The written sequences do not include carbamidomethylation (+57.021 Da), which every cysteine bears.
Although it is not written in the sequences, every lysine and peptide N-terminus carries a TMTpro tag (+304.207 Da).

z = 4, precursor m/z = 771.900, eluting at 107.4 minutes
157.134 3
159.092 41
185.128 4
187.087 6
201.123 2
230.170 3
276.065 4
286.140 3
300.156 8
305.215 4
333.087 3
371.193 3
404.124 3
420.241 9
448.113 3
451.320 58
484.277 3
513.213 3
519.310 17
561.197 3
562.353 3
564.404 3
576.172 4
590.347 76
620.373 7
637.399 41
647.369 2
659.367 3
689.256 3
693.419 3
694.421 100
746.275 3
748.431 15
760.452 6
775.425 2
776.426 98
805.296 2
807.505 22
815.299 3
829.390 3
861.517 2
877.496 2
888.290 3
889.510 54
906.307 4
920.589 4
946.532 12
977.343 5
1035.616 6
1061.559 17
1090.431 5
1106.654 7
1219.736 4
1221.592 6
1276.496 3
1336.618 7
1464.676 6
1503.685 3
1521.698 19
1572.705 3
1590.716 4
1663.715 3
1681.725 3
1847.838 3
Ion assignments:
- 451.320: y1 +K
- 637.399: y2 +W
- 694.421: y3 +G
- 807.505: y4 +L
- 920.589: y5 +L
- 1035.616: y6 +D
- 1106.654: y7 +A
- 1219.736: y8 +L
- 420.241: b1 +D
- 519.310: b2 +V
- 590.347: b3 +A
- 776.426: b4 +W
- 889.510: b5 +L
- 946.532: b6 +G
- 1061.559: b7 +D
- 1221.592: b8 +C
- 1336.618: b9 +D
- 1464.676: b10 +Q
- 1521.698: b11 +G
- 1681.725: b12 +C
- 620.373: y2-NH3
- 1503.685: b11-H2O
- 1663.715: b12-H2O
- 1847.838: b14-H2O
- 562.353: a3
- 748.431: a4
- 861.517: a5
- 157.134: int LA-CO
- 185.128: int LA
- 276.065: int DC
- 286.140: int LGD
- 300.156: int LAD
- 333.087: int GDC
- 371.193: int ALAD
- 404.124: int CDQ
- 448.113: int GDCD
- 159.092: imm. W
- 305.215: cleaved tag
Proposed peptide: DVAWLGDCDQGCLALADLLGWK (prob. 99%)
Molecular formula: C125[13C]14H216N30[15N]4O40S2
Matched intensity: 89%
Bonds covered: 20 of 21
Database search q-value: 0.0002
Protein: NAD-dependent protein deacetylase sirtuin-2 (Sirt2, Q5RJQ4)
Protein's organism: Rattus norvegicus
Observed mass: 3083.571 Da

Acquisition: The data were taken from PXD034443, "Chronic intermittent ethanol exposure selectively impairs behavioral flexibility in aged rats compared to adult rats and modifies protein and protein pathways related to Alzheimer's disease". Sample organism: Rattus norvegicus. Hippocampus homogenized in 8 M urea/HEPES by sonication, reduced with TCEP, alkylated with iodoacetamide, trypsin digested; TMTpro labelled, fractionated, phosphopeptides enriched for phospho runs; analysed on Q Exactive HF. Sample details: material: hippocampus; time: young adult (8 weeks old at start); tmt mix: ethanol gavage and water gavage rats; fraction: 7. Protease used: trypsin. The instrument in this experiment was Q Exactive HF.